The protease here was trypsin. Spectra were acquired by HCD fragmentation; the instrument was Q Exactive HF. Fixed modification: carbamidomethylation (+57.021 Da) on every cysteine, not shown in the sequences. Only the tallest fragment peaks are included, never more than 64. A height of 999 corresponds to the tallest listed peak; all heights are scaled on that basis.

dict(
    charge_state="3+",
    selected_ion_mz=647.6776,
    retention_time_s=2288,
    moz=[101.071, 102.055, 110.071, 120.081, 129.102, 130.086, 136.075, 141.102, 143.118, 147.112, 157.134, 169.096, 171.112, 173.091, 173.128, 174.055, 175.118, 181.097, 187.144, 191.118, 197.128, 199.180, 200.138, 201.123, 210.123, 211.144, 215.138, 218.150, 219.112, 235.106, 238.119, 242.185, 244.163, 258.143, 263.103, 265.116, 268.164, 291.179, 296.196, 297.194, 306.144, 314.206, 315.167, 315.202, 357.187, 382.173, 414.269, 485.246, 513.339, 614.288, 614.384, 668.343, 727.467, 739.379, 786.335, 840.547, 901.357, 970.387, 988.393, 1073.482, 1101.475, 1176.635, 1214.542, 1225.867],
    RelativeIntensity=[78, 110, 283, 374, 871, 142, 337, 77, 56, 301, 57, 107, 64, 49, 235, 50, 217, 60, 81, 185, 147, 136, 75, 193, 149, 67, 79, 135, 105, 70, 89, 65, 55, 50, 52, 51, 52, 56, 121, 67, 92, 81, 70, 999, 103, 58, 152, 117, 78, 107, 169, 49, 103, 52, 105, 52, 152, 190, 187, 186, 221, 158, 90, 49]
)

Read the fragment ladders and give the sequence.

The uncharged mass of the precursor at m/z 647.6776 (3+) is 1940.011 Da.

y series from the C-terminal end, starting value H2O + H+ (19.018):
y1 147.112: +128.094 = K
y2 218.150: +71.038 = A
y3 315.202: +97.052 = P
y4 414.269: +99.067 = V
y5 513.339: +99.070 = V
y6 614.384: +101.045 = T
y7 727.467: +113.083 = L/I
y8 840.547: +113.080 = L/I
End of the y ladder to MH+: 1100.47 = an unassigned stretch

From a start of one proton (1.007), the b ions read from the N-terminal end:
b ion 357.187: +356.180 = an unassigned stretch
b ion 485.246: +128.059 = Q
b ion 614.288: +129.042 = E
b ion 786.335: +172.047 = a gap, perhaps D + G
b ion 901.357: +115.022 = D
b ion 988.393: +87.036 = S
b ion 1101.475: +113.082 = L/I

Combined: {356.180}QE{172.047}DSLLLTVVPAK. These steps give only the mass of each gap. Mass does not tell L from I, so L stands for either.

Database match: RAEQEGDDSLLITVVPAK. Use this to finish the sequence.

356.180 = RAE (calculated 356.181)
172.047 = GD (calculated 172.048)
Whole peptide: calculated 1940.021 Da, measured 1940.011.

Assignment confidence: highly likely
Labelled peaks: Imm-Q (101.071); Imm-E (102.055); y1-H2O (129.102); y1-NH3 (130.086); y1 (147.112); y2-H2O (200.138); y2-NH3 (201.123); y2 (218.150); int. VPA (268.164); int. VVP (296.196); y3-H2O (297.194); int. SLL (314.206); y3 (315.202); b3 (357.187); y4 (414.269); b4 (485.246); y5 (513.339); b5 (614.288); y6 (614.384); y7 (727.467); b7 (786.335); y8 (840.547); b8 (901.357); b9-H2O (970.387); b9 (988.393); a10 (1073.482); b10 (1101.475)